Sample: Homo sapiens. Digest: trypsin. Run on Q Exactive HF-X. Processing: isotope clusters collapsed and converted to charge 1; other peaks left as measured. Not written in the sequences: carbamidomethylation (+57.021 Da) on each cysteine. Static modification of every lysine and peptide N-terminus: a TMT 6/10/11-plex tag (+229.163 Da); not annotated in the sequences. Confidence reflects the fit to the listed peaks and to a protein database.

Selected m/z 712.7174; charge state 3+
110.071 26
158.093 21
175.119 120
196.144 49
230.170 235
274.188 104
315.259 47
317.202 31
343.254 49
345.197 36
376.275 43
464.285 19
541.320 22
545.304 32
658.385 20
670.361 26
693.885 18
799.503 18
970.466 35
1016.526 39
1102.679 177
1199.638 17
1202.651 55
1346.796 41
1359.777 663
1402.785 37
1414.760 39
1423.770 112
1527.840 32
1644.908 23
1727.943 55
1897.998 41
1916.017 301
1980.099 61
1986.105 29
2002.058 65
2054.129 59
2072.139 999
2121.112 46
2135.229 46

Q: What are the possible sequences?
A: DM[Oxidation]LEGQDSKLPSSVR (prob. 0.99)

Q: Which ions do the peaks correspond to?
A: 158.09 (y1-NH3), 175.12 (y1), 230.17 (intact tag), 274.19 (y2), 317.20 (a1), 345.20 (b1), 541.32 (b3-CH4SO), 545.30 (y5), 658.39 (y6), 670.36 (b4-CH4SO), 970.47 (b7-CH4SO), 1102.68 (y8), 1402.79 (y11), 1414.76 (b9-CH4SO), 1527.84 (b10-CH4SO), 1644.91 (y13), 1727.94 (y14-CH4SO)

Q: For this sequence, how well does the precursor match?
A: Calculated m/z 712.7172 implies an error of +0.3 ppm.

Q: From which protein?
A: WD repeat-containing protein 37 (WDR37, Q9Y2I8), residues 41 to 55.